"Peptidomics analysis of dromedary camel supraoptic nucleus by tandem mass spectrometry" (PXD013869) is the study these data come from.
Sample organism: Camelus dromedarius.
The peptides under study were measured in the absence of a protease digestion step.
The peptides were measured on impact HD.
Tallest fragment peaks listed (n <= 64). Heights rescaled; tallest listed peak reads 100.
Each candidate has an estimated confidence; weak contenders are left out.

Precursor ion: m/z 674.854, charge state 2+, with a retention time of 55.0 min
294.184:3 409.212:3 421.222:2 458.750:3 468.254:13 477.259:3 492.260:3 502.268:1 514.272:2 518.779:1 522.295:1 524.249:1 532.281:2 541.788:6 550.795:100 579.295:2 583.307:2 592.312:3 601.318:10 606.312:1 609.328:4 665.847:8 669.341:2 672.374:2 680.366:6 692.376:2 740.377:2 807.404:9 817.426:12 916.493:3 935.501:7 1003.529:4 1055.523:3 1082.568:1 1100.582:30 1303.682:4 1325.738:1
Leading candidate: FTPSVHASLDKF
Assignment confidence: secure
Other candidates: none close
Formula: C63H93N15O18
Calculated monoisotopic mass: 1347.6823 Da
Order not shown by the fragments: none
Assignments:
y2	294.184
y3	409.212
int. PSVH	421.222
y8++	458.750
int. PSVHA	492.260
y9++	502.268
b5-H2O	514.272
y4	522.295
b5	532.281
y10-H2O++	541.788
y10++	550.795
int. PSVHAS	579.295
b11-H2O++	583.307
b11++	592.312
y11++	601.318
y5	609.328
p-H2O++	665.847
b6	669.341
y6	680.366
b7	740.377
y7	817.426
y8	916.493
y9	1003.529
b10	1055.523
y10-H2O	1082.568
y10	1100.582